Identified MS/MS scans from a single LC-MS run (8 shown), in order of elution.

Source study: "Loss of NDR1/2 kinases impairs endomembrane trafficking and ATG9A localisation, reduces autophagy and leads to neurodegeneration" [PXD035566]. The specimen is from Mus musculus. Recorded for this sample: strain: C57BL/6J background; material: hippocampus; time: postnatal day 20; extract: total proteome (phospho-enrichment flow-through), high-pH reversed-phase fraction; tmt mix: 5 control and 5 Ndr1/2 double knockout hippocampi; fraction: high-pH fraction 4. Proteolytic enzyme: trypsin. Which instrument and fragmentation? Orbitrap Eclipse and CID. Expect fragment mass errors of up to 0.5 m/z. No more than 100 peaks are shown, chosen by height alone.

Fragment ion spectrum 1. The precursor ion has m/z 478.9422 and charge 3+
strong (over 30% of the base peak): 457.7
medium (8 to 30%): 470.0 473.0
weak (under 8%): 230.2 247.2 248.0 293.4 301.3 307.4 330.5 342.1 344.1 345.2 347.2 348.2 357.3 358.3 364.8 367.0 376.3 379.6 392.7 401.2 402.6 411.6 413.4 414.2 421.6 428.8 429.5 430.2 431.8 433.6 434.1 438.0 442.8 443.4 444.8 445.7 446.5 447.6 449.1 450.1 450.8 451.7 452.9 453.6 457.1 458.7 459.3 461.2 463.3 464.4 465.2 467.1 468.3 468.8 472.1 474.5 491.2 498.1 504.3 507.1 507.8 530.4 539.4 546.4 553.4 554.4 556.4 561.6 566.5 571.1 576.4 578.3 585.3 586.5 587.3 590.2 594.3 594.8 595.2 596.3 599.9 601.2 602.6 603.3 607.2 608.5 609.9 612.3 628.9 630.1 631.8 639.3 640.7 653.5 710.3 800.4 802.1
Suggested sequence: [+229.1629]-QVRPM[+15.9949]SDK[+229.1629] (good, 90%)
Bond coverage: 2 of 7 | Protein: Kinesin-like protein KIF21A (Kif21a, Q9QXL2) | Residues whose order the peaks leave open: V2-D7
Annotation:
376.3	y1
539.4	y7++

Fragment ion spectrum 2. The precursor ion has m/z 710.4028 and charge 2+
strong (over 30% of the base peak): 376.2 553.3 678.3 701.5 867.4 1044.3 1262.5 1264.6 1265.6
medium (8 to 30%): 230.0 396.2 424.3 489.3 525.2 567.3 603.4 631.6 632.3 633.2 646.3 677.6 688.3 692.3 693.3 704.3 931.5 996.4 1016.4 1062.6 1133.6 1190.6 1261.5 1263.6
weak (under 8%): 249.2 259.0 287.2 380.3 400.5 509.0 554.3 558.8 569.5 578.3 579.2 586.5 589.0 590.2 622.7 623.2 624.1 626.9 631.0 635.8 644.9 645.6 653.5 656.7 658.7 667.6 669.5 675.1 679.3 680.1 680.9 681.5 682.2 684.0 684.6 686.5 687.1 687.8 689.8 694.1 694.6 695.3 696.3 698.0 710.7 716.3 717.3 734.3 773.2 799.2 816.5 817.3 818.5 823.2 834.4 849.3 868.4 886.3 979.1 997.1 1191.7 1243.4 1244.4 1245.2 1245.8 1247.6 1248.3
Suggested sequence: [+229.1629]-GHEYTNIK[+229.1629] (firm, 99%)
Bond coverage: 7 of 7 | Protein: Tyrosine-protein phosphatase non-receptor type 11 (Ptpn11, P35235) | Residues whose order the peaks leave open: none
Annotation:
701.5	prec-H2O++
867.4	y5
553.3	b3
376.2	y1
1044.3	b7
996.4	y6
424.3	b2
688.3	a4
603.4	y3
931.5	b6
704.3	y4
1133.6	y7
489.3	y2
1016.4	a7
396.2	a2
567.3	y7++
525.2	a3
817.3	b5
287.2	b1
716.3	b4
868.4	y5 isotope
554.3	b3 isotope
686.5	y4-H2O
799.2	b5-H2O
717.3	b4 isotope

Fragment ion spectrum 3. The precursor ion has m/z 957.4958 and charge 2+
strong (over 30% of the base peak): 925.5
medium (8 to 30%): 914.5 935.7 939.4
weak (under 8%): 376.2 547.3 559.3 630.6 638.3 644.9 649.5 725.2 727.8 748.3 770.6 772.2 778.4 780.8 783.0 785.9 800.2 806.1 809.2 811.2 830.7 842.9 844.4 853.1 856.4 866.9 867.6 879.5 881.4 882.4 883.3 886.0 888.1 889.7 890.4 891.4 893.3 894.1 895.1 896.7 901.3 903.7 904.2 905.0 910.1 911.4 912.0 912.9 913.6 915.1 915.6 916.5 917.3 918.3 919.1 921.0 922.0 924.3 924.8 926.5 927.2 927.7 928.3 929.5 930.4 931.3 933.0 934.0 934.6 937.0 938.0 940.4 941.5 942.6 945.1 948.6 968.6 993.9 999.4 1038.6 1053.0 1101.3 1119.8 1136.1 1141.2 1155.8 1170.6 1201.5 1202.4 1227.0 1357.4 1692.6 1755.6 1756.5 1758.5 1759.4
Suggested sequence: [+229.1629]-M[+15.9949]NQEQFIELC[+57.0215]K[+229.1629] (good, 90%)
Bond coverage: 3 of 10 | Protein: TBC1 domain family member 9B (Tbc1d9b, Q5SVR0) | Residues whose order the peaks leave open: M1-F6, I7-E8, L9-C10
Annotation:
948.6	prec-H2O++
891.4	y5
376.2	y1
649.5	y3

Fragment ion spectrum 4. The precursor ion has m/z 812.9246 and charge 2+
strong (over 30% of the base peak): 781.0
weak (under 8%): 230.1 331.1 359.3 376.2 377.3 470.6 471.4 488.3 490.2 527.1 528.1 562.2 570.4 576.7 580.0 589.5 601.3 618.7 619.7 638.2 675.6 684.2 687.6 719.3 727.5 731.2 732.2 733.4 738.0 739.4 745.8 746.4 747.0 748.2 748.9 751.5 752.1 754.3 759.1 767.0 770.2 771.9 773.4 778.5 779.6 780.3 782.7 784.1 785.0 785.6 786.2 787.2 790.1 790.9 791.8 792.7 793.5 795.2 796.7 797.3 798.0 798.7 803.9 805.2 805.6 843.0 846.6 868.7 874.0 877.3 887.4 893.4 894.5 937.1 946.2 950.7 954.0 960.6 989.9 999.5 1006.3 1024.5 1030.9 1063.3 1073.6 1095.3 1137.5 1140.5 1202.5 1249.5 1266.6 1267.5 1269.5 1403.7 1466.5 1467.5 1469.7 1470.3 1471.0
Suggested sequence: [+229.1629]-EELM[+15.9949]EWWK[+229.1629] (good, 90%)
Bond coverage: 0 of 7 | Protein: Carboxypeptidase E (Cpe, Q00493) | Residues whose order the peaks leave open: E1-K8
Annotation:
803.9	prec-H2O++

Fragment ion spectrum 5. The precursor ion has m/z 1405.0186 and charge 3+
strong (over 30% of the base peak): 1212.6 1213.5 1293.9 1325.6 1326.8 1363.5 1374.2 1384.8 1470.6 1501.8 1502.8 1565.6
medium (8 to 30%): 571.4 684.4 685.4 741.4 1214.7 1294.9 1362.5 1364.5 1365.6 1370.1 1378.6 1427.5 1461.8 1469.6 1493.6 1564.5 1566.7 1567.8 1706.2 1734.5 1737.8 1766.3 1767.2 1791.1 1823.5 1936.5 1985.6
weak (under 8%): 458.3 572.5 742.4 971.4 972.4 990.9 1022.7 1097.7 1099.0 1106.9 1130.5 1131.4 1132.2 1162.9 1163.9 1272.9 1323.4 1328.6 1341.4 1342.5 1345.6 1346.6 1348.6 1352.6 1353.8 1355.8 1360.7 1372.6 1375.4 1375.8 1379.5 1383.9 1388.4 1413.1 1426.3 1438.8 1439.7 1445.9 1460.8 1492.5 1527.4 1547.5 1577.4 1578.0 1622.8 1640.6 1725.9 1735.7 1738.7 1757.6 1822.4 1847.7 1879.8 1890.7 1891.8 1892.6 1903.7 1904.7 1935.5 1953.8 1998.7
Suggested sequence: [+229.1629]-DLLLGPC[+57.0215]VDLPM[+15.9949]TSREPALPLDSDSGSC[+57.0215]PGVTANGEAR (good, 90%)
Bond coverage: 11 of 37 | Protein: Rho guanine nucleotide exchange factor 2 (Arhgef2, Q60875) | Residues whose order the peaks leave open: D1-L2, P6-D9, P11-D22, S23-D24, G26-S27, P29-R38
Annotation:
1325.6	b10
1326.8	b10 isotope
1212.6	b9
1469.6	b25++
1362.5	y14
1564.5	y16
684.4	b4
571.4	b3
741.4	b5
685.4	b4 isotope
458.3	b2
1131.4	y11
572.5	b3 isotope
742.4	b5 isotope
971.4	y10
1426.3	b24++
1132.2	y11 isotope
1547.5	y16-NH3

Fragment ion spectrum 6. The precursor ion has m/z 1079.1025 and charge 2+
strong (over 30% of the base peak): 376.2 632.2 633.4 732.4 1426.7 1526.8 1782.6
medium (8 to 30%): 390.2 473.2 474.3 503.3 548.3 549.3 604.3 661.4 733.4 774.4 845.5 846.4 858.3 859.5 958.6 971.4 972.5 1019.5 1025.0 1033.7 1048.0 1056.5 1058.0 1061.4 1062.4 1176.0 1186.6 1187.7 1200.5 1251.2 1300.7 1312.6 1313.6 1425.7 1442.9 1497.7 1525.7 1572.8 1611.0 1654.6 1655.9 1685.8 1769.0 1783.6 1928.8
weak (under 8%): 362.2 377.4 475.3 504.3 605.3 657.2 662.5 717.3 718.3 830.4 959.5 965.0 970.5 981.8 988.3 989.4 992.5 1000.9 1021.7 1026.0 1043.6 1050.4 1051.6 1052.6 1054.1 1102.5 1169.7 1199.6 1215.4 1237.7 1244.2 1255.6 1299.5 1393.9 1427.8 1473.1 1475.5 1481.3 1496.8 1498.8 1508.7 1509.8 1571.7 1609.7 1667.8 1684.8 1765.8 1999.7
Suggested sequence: [+229.1629]-C[+57.0215]IEPELNNLIALGDK[+229.1629] (firm, 99%)
Bond coverage: 11 of 14 | Protein: Exocyst complex component 1 (Exoc1, Q8R3S6) | Residues whose order the peaks leave open: P4-E5, G13-D14
Annotation:
632.2	b3
376.2	y1
732.4	y5
633.4	b3 isotope
548.3	y3
1525.7	y12
473.2	y2-H2O
661.4	y4
1425.7	b10
733.4	y5 isotope
858.3	b5
845.5	y6
503.3	b2
390.2	b1
1312.6	b9
604.3	a3
971.4	b6
846.4	y6 isotope
972.5	b6 isotope
958.6	y7
1186.6	y9
549.3	y3 isotope
362.2	a1
1199.6	b8
959.5	y7 isotope
377.4	y1 isotope
830.4	a5
662.5	y4 isotope
1609.7	b12
1496.8	b11
504.3	b2 isotope
1508.7	y12-NH3

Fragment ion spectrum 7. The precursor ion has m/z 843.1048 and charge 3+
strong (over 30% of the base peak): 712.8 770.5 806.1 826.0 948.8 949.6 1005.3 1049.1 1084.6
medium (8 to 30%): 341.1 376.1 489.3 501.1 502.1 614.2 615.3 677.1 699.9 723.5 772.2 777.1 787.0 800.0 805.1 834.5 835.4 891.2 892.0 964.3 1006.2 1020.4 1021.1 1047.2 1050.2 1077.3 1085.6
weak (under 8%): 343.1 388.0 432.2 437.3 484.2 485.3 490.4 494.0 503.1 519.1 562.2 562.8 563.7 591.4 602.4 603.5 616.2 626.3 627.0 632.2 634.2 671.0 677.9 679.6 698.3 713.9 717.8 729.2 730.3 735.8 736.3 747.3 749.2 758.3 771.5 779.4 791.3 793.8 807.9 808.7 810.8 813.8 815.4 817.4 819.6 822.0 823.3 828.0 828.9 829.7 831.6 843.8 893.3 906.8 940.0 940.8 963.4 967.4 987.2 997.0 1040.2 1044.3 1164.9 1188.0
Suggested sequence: [+42.0106]-ASC[+57.0215]ASIDIEDATQHLRDILK[+229.1629] (firm, 99%)
Bond coverage: 10 of 19 | Protein: Enhancer of mRNA-decapping protein 4 (Edc4, Q3UJB9) | Residues whose order the peaks leave open: A1-A4, E9-D10, T12-D17
Annotation:
948.8	y14++
712.8	y10++
1005.3	y15++
891.2	y13++
834.5	y12++
501.1	b5-H2O
614.2	b6-H2O
1020.4	b18++
489.3	y2
677.1	y9++
376.1	y1
519.1	b5
602.4	y3
432.2	b4
747.3	b7
490.4	y2 isotope
632.2	b6

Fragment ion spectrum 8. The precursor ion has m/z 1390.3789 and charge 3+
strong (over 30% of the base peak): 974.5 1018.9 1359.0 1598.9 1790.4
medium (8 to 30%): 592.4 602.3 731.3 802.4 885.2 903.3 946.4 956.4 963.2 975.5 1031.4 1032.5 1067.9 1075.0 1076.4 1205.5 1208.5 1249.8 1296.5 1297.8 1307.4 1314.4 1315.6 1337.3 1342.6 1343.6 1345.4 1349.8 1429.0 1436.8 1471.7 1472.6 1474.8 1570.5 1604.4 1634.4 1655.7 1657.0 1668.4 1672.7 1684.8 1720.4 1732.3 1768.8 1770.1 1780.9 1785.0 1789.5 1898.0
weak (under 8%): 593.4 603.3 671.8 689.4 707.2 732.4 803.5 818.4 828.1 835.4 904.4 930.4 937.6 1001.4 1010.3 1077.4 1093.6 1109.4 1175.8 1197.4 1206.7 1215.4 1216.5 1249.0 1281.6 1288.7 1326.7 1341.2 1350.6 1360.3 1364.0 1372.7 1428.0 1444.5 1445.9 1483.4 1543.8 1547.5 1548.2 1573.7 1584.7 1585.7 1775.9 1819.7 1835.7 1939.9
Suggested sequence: [+229.1629]-GLSDEATAGPSVAGTEFSNIPGLLAIEHELQQDSEK[+229.1629] (firm, 99%)
Bond coverage: 23 of 35 | Protein: WD repeat-containing protein 44 (Wdr44, Q6NVE8) | Residues whose order the peaks leave open: G1-D4, P10-S11, V12-T15, S18-N19, P21-L23, S34-K36
Annotation:
1018.9	y16++
974.5	b8
1349.8	b26++
592.4	y3
602.3	b4
1031.4	b9
903.3	b7
1342.6	y9
1789.5	b33++
1076.4	y7
1067.9	b20++
1655.7	y12
1471.7	y10
802.4	b6
1205.5	y8
946.4	y6-NH3 or a8
1472.6	y10 isotope
1343.6	y9 isotope
1075.0	y17++
731.3	b5
1684.8	y30++
956.4	b8-H2O
1768.8	y13
1672.7	b16
885.2	y13++ or b7-H2O
1032.5	b9 isotope
975.5	b8 isotope
1732.3	b32++
963.2	y6
1720.4	y31++
803.5	b6 isotope
1175.8	y19++
1584.7	y11
1215.4	b11
671.8	y9++
904.4	b7 isotope
1077.4	y7 isotope
1585.7	y11 isotope
593.4	y3 isotope
1819.7	b17
835.4	y5
1216.5	b11 isotope
732.4	b5 isotope
707.2	y4
818.4	y5-NH3
1543.8	b15
689.4	y4-H2O